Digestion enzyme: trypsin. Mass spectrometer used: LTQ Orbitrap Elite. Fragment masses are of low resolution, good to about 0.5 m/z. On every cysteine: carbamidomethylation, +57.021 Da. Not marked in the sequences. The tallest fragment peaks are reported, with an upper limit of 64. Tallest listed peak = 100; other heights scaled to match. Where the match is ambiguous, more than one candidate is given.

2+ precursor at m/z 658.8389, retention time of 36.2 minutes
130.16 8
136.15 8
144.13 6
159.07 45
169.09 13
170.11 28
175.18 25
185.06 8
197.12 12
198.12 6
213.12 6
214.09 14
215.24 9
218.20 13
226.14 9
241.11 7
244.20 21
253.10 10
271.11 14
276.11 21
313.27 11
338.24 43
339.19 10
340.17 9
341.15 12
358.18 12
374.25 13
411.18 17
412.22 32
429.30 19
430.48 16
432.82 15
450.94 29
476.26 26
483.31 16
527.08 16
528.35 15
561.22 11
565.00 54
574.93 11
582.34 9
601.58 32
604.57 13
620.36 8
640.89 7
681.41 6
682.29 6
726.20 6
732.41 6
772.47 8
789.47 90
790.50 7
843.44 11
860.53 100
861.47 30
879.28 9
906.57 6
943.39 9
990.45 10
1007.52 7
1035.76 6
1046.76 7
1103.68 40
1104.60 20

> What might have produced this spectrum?
VNGWAGQQSITR, 99%

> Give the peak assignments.
175.18 -> y1 | 276.11 -> y2 | 476.26 -> y4 | 604.57 -> y5 | 732.41 -> y6 | 789.47 -> y7 | 860.53 -> y8 | 1046.76 -> y9 | 1103.68 -> y10 | 214.09 -> b2 | 271.11 -> b3 | 528.35 -> b5 | 772.47 -> y7-NH3 | 843.44 -> y8-NH3 | 197.12 -> b2-NH3 | 253.10 -> b3-H2O | 429.30 -> a4 | 159.07 -> imm. W | 790.50 -> y7 isotope | 861.47 -> y8 isotope | 1104.60 -> y10 isotope

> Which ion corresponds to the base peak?
m/z 860.53 is identified as y8, representing the last 8 residues (AGQQSITR), charge 1+.